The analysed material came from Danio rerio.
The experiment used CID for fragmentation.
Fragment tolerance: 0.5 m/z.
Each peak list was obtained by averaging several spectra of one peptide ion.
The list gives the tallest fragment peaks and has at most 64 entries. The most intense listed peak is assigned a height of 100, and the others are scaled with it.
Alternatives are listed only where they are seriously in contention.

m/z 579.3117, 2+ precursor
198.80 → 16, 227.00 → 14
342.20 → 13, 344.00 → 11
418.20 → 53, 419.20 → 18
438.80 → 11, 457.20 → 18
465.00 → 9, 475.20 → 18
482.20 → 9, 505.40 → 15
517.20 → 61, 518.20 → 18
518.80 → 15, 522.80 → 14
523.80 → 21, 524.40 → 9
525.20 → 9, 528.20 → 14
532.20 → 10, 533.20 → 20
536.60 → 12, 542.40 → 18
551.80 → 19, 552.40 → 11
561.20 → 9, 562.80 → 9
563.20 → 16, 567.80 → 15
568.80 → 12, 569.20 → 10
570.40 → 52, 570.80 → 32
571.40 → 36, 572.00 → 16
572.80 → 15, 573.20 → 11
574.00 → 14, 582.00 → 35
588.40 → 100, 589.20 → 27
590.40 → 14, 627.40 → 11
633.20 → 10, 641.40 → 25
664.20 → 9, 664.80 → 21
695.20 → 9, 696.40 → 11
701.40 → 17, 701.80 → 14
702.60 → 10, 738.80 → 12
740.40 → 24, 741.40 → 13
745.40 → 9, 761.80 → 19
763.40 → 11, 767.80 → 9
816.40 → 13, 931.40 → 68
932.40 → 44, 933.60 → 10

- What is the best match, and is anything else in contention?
  1) LLDDIAVNER	secure, 99%

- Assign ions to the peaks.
  y5 588.40, y8 931.40, y4 517.20, y3 418.20, y8 M+1 932.40, b6 641.40, b7 740.40, y3 M+1 419.20, y4 M+1 518.20, b4 457.20, y6 701.40, y9²⁺ 522.80, y7 816.40, b7 M+1 741.40, b3 342.20, b5-H2O 552.40

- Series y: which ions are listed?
  y3, y4, y5, y6, y7, y8 and y9.

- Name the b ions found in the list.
  b3, b4, b6 and b7.